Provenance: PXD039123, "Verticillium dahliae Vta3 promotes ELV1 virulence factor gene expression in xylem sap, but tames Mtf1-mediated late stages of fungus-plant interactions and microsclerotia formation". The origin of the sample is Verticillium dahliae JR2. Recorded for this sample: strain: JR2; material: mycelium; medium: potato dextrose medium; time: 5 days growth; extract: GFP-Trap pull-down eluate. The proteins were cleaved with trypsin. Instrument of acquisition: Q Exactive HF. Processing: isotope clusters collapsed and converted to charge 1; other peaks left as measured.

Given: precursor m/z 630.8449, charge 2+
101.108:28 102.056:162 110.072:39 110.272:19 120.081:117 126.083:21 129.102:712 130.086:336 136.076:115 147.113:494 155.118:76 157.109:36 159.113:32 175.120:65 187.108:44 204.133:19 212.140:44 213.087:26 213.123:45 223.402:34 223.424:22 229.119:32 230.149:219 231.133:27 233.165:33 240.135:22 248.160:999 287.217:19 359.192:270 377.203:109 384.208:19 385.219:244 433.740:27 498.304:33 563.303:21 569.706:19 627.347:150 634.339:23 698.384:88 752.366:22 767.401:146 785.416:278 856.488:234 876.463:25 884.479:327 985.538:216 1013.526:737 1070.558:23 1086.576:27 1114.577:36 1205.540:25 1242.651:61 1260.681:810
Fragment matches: 147.113 y1 +K; 248.160 y2 +T; 377.203 y3 +E; 563.303 y5 +SV; 634.339 y6 +A; 876.463 y8 +LE; 385.219 b3 +RID; 498.304 b4 +L; 627.347 b5 +E; 698.384 b6 +A; 785.416 b7 +S; 884.479 b8 +V; 1013.526 b9 +E; 1114.577 b10 +T; 129.102 y1-H2O; 130.086 y1-NH3; 230.149 y2-H2O; 231.133 y2-NH3; 359.192 y3-H2O; 1086.576 y10-H2O; 767.401 b7-H2O; 384.208 b7-H2O^2; 433.740 b8-H2O^2; 856.488 a8; 985.538 a9; 1260.681 precursor; 159.113 internal SV-CO; 187.108 internal SV; 229.119 internal ID; 101.108 immonium K; 102.056 immonium E
Putative peptide: RIDLEASVETK
Est. probability: 99%
PTMs: none | Theoretical neutral mass: 1259.6721 Da | Mass error: +2.5 ppm | Explained intensity: 88% | Backbone bonds with an ion: 8 of 10 | Protein match: Clustered mitochondria protein homolog (CLU1, A0A444RVN0) | Residues: 546-556 | Taxon: Verticillium dahliae | Observed mass: 1259.675 Da | Residues whose order the peaks leave open: R1-D3